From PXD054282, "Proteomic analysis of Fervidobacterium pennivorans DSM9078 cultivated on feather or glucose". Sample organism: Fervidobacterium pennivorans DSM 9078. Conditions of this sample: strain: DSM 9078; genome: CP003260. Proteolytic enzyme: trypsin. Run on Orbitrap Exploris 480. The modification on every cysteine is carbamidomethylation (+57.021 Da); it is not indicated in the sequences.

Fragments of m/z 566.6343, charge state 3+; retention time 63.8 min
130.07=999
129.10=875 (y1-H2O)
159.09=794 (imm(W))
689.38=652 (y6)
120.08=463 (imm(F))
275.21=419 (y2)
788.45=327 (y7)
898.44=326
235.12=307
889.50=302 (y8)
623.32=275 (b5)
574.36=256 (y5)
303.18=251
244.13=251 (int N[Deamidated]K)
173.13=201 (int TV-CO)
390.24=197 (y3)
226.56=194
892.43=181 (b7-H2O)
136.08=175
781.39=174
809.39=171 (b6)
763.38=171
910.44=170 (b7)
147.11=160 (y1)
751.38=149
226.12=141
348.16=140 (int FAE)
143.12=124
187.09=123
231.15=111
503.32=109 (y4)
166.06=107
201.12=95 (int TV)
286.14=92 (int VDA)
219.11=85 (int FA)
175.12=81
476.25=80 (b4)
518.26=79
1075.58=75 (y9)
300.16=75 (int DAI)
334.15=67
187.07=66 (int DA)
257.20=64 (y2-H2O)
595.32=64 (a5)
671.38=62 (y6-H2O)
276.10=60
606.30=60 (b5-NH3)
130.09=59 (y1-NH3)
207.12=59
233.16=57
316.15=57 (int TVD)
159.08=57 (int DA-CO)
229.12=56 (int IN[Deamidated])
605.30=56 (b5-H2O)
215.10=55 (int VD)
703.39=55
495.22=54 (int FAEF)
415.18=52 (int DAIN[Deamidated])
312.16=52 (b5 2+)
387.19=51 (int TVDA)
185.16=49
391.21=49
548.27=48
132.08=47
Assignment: KFAEFWTVDAIN[Deamidated]KK
Probability correct: 99%
Monoisotopic mass: 1696.8825 Da | Share of listed intensity explained: 65% | Bonds covered: 10 of 13 | From protein: ABC-type dipeptide transport system, periplasmic component (Ferpe_1837, H9UEE5) | Residues: 194-207 | Species: Fervidobacterium pennivorans | Precursor neutral mass: 1696.881 Da | Order not fixed by the main ion series: K1-E4